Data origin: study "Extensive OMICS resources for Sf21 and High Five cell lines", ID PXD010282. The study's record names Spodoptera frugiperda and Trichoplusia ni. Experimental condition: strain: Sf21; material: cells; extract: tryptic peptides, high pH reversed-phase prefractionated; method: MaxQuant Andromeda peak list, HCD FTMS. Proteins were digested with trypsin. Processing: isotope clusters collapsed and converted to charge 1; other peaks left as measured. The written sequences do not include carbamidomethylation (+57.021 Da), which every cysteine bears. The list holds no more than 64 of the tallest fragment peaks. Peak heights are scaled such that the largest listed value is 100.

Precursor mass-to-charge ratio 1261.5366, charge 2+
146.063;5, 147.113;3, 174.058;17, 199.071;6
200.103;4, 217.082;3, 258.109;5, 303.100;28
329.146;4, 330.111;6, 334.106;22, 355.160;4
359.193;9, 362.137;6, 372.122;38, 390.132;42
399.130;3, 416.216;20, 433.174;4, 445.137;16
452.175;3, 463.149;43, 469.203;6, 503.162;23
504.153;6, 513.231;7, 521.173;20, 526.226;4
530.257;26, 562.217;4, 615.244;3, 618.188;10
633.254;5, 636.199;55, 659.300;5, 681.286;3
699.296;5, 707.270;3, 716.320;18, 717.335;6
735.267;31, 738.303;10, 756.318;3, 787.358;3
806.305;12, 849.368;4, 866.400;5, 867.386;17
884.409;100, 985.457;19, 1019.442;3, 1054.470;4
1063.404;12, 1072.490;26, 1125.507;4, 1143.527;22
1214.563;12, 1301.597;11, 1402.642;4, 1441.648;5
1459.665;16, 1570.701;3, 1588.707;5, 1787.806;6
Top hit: (ac)-MESMDVAQEGTSAASTPAGENGPDK (firm)
PTMs: acetylation on the N-terminus | Molecular formula: C100H160N28O44S2 | Theoretical neutral mass: 2521.0585 Da | Precursor error: +0.1 ppm | Bonds covered: 23 of 24 | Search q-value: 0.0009 | Measured neutral mass: 2521.059 Da | Stretches of unproven order: P23-D24
Fragment matches: 146.063 is a1 | 147.113 is y1 | 174.058 is b1 | 199.071 is internal ES-H2O | 200.103 is internal AQ | 217.082 is internal ES | 258.109 is internal QE | 303.100 is b2 | 329.146 is internal AQE | 334.106 is internal SMD | 355.160 is internal PAGE | 359.193 is y3 | 362.137 is a3 | 372.122 is b3-H2O | 390.132 is b3 | 416.216 is y4 | 433.174 is internal SMDV | 463.149 is internal ESMD | 469.203 is internal PAGEN | 503.162 is b4-H2O | 513.231 is y5-NH3 | 521.173 is b4 | 526.226 is internal PAGENG | 530.257 is y5 | 618.188 is b5-H2O | 636.199 is b5 | 659.300 is y6 | 699.296 is y7-NH3 | 707.270 is a6 | 716.320 is y7 | 735.267 is b6 | 787.358 is y8 | 806.305 is b7 | 866.400 is y9-H2O | 867.386 is y9-NH3 | 884.409 is y9 | 985.457 is y10 | 1054.470 is y11-H2O | 1063.404 is b9 | 1072.490 is y11 | 1125.507 is y12-H2O | 1143.527 is y12 | 1214.563 is y13 | 1301.597 is y14 | 1402.642 is y15 | 1441.648 is y16-H2O | 1459.665 is y16 | 1570.701 is y17-H2O | 1588.707 is y17 | 1787.806 is y19